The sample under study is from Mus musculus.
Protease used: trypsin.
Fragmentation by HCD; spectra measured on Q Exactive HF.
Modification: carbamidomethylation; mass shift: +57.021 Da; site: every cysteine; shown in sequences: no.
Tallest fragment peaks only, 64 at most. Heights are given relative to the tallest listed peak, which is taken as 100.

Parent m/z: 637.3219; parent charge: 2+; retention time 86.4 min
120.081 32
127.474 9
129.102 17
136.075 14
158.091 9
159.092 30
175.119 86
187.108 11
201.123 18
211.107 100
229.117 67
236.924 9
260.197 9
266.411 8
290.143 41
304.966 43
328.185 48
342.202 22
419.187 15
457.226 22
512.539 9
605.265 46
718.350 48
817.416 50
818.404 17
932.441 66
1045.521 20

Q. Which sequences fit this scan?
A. (ac)-SVLDVLWEDR - 0.99

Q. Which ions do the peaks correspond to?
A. 158.091 = y1-NH3, 159.092 = immonium W, 175.119 = y1, 201.123 = a2, 211.107 = b2-H2O, 229.117 = b2, 290.143 = y2, 328.185 = internal-VLD, 342.202 = b3, 419.187 = y3, 457.226 = b4, 605.265 = y4, 718.350 = y5, 817.416 = y6, 932.441 = y7, 1045.521 = y8

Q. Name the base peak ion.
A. m/z 211.107, ion b2-H2O, the first 2 residues (SV), charge 1+ after loss of water.